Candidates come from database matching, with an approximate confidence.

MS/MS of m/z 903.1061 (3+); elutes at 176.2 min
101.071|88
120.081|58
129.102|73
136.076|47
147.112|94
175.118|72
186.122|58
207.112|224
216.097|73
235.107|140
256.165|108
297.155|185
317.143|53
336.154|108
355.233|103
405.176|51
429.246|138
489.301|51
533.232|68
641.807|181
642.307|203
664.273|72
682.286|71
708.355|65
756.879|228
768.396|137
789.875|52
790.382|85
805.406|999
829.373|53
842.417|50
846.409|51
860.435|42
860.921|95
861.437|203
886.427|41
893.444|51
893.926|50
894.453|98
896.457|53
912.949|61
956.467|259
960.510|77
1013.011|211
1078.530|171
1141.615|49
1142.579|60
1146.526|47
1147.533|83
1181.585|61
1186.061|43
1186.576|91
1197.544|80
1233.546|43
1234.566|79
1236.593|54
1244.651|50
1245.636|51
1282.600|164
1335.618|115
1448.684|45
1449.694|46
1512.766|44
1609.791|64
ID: SFTSQMLSSQPPPHGDLGAPQNPNAK at M+1 (0.90)
PTMs: none
Molecular formula: C116H180N34O39S
Share of listed intensity explained: 61%
Backbone bonds with an ion: 14 of 25
Peak labels:
- 147.112: y1
- 429.246: y4
- 768.396: y7
- 896.457: y9
- 1181.585: y12
- 708.355: y14++
- 1512.766: y15
- 756.879: y15++
- 1609.791: y16
- 805.406: y16++
- 912.949: y18++
- 956.467: y19++
- 1013.011: y20++
- 1078.530: y21++
- 1186.061: y23++
- 1236.593: y24++
- 235.107: b2
- 336.154: b3
- 682.286: b6
- 129.102: y1-H2O
- 860.435: y17-H2O++
- 860.921: y17-NH3++
- 405.176: b4-H2O
- 533.232: b5-H2O
- 664.273: b6-H2O
- 207.112: a2
- 216.097: int. SQ
- 297.155: int. APQ
- 317.143: int. TSQ
- 101.071: immonium Q
- 120.081: immonium F

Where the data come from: Sampled organism(s): Homo sapiens. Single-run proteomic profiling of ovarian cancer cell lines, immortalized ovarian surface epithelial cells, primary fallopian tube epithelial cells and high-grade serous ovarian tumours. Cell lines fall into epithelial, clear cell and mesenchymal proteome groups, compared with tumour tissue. Proteolysis: trypsin. Note that fragmentation was by HCD.